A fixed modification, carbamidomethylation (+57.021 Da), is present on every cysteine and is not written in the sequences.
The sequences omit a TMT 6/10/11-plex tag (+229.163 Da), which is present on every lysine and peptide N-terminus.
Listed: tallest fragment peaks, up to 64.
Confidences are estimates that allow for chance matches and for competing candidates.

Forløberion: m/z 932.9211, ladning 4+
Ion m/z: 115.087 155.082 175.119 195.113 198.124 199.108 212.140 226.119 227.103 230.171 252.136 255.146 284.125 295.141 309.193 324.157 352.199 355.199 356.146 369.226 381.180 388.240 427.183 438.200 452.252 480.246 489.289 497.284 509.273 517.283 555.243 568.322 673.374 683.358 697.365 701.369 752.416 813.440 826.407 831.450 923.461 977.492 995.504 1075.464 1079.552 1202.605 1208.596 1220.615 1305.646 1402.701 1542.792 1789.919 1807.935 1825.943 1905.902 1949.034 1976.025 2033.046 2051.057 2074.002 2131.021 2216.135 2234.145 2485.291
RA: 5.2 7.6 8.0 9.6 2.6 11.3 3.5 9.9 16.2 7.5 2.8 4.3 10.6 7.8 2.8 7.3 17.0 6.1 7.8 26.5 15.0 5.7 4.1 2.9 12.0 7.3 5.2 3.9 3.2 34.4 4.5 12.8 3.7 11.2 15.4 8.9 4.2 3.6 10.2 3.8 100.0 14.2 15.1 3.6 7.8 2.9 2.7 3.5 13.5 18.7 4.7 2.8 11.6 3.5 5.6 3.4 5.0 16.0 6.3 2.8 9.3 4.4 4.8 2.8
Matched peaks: y1 = 175.119 | y3 = 369.226 | y4 = 497.284 | y5 = 568.322 | y6 = 697.365 | y7 = 826.407 | y8 = 923.461 | y10 = 1079.552 | y11 = 1208.596 | y12 = 1305.646 | y13 = 1402.701 | b2 = 388.240 | b3 = 517.283 | b5 = 701.369 | y2-NH3 = 255.146 | y3-NH3 = 352.199 | b5-H2O = 683.358 | b9-H3PO4 = 995.504 | b9-H2O = 1075.464 | b11-H3PO4 = 1220.615 | a3 = 489.289 | a5 = 673.374 | internal PG = 155.082 | internal PP = 195.113 | internal PQ-CO = 198.124 | internal EP-CO = 199.108 | internal PQ = 226.119 | internal EP = 227.103 | internal GPP = 252.136 | internal PEG = 284.125 | internal PPE = 324.157 | internal PEE = 356.146 | internal GPPE = 381.180 | internal PEEA = 427.183 | internal PPEGV = 480.246 | internal PEEAQ = 555.243 | cleaved tag = 230.171
Candidates: {"GTEPSPGGT(ph)PQPS(ph)RPVS(ph)PAGPPEGVPEEAQPPR": 0.80, "GTEPS(ph)PGGTPQPS(ph)RPVS(ph)PAGPPEGVPEEAQPPR": 0.10}

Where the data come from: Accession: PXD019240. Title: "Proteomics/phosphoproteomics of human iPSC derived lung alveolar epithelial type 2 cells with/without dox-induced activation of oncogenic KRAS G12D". The sample was prepared from Homo sapiens. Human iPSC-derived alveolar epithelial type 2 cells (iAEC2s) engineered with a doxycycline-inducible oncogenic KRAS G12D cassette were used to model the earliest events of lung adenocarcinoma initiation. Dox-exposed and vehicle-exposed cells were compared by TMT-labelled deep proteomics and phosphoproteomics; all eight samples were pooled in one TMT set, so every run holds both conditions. Recorded for this sample: strain: iPSC line with NKX2-1 GFP and SFTPC tdTomato reporters; material: iPSC-derived alveolar epithelial type 2 cells; genotype: doxycycline-inducible KRAS G12D in AAVS1; extract: phosphopeptide enrichment; tmt mix: doxycycline vs vehicle. Protein digestion was performed with trypsin. For these measurements the instrument was Q Exactive HF-X. The software merged each recognised isotope cluster into one peak at charge 1.